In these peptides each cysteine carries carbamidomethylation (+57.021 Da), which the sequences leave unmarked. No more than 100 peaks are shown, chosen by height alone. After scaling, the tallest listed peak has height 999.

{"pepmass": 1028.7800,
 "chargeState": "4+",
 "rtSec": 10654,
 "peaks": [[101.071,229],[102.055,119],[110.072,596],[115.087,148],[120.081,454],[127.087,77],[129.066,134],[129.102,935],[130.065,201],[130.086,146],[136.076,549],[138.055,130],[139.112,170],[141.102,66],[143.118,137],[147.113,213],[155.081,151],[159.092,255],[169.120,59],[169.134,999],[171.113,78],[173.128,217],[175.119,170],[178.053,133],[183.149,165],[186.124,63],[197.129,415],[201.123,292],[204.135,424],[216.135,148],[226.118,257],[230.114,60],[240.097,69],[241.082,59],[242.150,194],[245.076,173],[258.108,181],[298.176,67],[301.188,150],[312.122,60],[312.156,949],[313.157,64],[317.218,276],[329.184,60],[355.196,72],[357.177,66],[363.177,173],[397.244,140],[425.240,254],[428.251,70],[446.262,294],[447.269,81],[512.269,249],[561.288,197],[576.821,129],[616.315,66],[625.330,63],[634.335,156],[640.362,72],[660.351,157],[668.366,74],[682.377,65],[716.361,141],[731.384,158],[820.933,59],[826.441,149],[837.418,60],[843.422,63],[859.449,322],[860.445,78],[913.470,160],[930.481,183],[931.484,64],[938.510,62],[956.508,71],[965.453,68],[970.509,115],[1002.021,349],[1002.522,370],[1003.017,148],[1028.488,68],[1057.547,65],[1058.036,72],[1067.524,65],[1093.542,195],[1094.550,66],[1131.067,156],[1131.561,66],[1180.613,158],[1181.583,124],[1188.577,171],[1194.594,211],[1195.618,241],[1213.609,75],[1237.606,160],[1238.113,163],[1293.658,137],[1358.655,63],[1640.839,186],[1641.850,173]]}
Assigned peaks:
mz,ion
147.11,y1
204.14,y2
317.22,y3
446.26,y4
561.29,y5
660.35,y6
731.38,y7
859.45,y9
930.48,y10
1093.54,y11
1194.59,y12
1293.66,y13
1640.84,y16
820.93,y16^2
1002.02,y19^2
1237.61,y23^2
197.13,b2
312.16,b3
425.24,b4
512.27,b5
640.36,b6
826.44,b7
913.47,b8
970.51,b9
1180.61,b11
634.34,b12^2
129.10,y1-18
130.09,y1-17
186.12,y2-18
428.25,y4-18
1057.55,y20-17^2
625.33,b12-18^2
682.38,b13-17^2
169.13,a2
397.24,a4
127.09,int(GP-28)
129.07,int(AG)
143.12,int(AV-28)
155.08,int(GP)
171.11,int(AV)
173.13,int(LS-28)
201.12,int(LS)
216.14,int(SK)
226.12,int(QP)
230.11,int(QE-28)
240.10,int(QE-18)
242.15,int(LQ)
245.08,int(DE)
258.11,int(QE)
298.18,int(PLS)
355.20,int(SGPL)
357.18,int(QEV)
363.18,int(PQH)
447.27,int(PLHV)
101.07,imm Q
102.06,imm E
110.07,imm H
136.08,imm Y
159.09,imm W
313.16,b3 M+1
860.45,y9 M+1
931.48,y10 M+1
1002.52,y19^2 M+1
1003.02,y19^2 M+2
1094.55,y11 M+1
1238.11,y23^2 M+1
1641.85,y16 M+1
Assignment: PVDLSKWSGPLSLQEVDEQPQHPLHVTYAGAAVDELGK with an M+1 precursor
Est. probability: 0.80
Other candidates: PVDLSKWSGPLSLQEVDEQ[Deamidated]PQHPLHVTYAGAAVDELGK, probability 0.10
The extra dalton could be deamidation or an isotope peak.
Protein match: Phosphatidylethanolamine-binding protein 1 (PEBP1, P30086)
Location: 2-39
Neutral mass: 4111.091 Da (M+1 peak)

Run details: The sample originates from Homo sapiens. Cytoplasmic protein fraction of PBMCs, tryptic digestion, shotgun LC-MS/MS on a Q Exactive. Recorded for this sample: material: peripheral blood mononuclear cells; treatment: inflammatory stimulation; extract: cytoplasmic protein fraction; method: Q Exactive, shotgun LC-MS/MS. The proteins underwent trypsin digestion. Fragmentation type: HCD.